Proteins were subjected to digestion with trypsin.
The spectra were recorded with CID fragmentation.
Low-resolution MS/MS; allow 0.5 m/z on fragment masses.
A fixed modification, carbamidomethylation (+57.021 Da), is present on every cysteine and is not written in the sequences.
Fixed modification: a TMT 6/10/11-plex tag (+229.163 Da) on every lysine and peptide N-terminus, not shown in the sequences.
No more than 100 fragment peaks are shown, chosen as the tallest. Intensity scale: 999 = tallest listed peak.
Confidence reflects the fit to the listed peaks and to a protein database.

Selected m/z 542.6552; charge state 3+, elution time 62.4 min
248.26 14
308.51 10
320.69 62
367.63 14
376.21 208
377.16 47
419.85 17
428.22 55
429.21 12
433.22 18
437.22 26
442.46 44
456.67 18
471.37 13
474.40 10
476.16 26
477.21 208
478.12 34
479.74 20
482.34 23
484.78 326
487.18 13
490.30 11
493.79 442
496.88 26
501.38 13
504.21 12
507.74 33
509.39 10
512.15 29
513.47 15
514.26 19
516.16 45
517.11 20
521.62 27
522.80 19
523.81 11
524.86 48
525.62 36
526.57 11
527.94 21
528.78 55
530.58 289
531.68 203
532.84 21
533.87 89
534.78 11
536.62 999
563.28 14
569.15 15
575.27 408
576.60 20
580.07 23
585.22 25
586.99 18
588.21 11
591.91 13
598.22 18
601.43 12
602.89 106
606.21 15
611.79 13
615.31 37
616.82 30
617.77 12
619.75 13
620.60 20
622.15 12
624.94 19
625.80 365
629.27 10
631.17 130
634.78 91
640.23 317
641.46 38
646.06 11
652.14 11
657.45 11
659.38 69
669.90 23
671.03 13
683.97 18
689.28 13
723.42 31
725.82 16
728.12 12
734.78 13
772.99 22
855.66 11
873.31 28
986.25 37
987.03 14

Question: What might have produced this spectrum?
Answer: LGEVGSTLYTK - 99%

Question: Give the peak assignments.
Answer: 376.21 (y_1), 437.22 (b_7(2+)), 477.21 (y_2), 478.12 (y_2 M+1), 484.78 (b_8-H2O(2+)), 493.79 (b_8(2+)), 536.62 (prec-H2O(3+)), 575.27 (b_9(2+)), 625.80 (b_10(2+)), 640.23 (y_3), 873.31 (b_7)

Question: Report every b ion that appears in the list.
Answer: b7, b8, b9 and b10.